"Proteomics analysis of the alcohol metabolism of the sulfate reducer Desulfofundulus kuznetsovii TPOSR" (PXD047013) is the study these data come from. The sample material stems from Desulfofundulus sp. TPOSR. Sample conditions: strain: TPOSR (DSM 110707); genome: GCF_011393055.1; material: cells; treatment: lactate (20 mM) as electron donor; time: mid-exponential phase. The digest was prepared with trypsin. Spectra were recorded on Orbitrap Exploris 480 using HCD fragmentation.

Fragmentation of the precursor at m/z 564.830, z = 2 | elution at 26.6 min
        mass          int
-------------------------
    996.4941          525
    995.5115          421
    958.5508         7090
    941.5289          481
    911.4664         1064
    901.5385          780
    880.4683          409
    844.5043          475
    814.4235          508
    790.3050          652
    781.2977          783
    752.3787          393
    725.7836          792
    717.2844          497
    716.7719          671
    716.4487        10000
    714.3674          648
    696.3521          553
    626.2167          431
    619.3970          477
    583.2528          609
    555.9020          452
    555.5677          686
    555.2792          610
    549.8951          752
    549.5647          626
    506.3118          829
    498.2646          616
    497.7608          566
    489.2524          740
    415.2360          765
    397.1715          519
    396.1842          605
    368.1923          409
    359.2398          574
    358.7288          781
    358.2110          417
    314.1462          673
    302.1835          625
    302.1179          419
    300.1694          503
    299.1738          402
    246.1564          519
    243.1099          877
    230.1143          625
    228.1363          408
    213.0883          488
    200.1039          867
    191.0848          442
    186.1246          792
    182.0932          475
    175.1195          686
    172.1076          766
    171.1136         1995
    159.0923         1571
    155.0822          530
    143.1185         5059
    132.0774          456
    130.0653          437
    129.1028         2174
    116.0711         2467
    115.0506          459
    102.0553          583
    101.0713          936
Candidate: AVGGQPLFIAR (prob. 0.90)
Share of listed intensity explained: 51%; Bonds covered: 9 of 10; Protein match: Glutamate-1-semialdehyde 2,1-aminomutase (hemL, A0A1M6L7K0); Location: 30-40; Measured neutral mass: 1127.645 Da
Annotation:
175.1195,y1
246.1564,y2
359.2398,y3
506.3118,y4
619.3970,y5
716.4487,y6
358.7288,y6²⁺
844.5043,y7
901.5385,y8
958.5508,y9
171.1136,b2
228.1363,b3
941.5289,y9-NH3
396.1842,b5-NH3
143.1185,a2
115.0506,int. GG
243.1099,int. GGQ
101.0713,immonium Q